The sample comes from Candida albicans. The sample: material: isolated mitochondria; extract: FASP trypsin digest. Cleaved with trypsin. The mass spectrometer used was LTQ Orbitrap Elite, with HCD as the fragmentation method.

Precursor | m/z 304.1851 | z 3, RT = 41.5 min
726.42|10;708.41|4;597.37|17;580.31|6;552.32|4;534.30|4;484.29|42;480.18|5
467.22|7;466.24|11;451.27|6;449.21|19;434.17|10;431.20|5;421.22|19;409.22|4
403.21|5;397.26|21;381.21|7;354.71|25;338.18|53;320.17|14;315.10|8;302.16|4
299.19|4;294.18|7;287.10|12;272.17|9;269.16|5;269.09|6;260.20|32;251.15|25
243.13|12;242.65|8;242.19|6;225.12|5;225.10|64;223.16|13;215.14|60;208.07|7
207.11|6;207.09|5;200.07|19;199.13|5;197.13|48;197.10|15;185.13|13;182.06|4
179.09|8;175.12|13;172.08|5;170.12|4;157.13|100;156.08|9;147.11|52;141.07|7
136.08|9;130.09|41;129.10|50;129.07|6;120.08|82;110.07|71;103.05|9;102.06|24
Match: ALELSHLK
Certainty: very high
Precursor error: +5.6 ppm | Cleavages seen: 6 of 7 | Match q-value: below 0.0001 | Source protein: ATP-binding cassette glutathione S-conjugate transporter (YCF1, A0A1D8PR42) | Organism: Candida albicans | Observed mass: 909.533 Da | Stretches of unproven order: A1-L2
Assignments: 102.06 (Imm-E) | 110.07 (Imm-H) | 129.10 (y1-H2O) | 130.09 (y1-NH3) | 147.11 (y1) | 157.13 (a2) | 185.13 (b2) | 199.13 (y3²⁺) | 242.19 (y2-H2O) | 242.65 (y4²⁺) | 260.20 (y2) | 299.19 (y5²⁺) | 320.17 (int(LSH-H2O)) | 338.18 (int(LSH)) | 354.71 (y6-H2O²⁺) | 397.26 (y3) | 451.27 (int(LSHL)) | 484.29 (y4) | 597.37 (y5) | 708.41 (y6-H2O) | 726.42 (y6)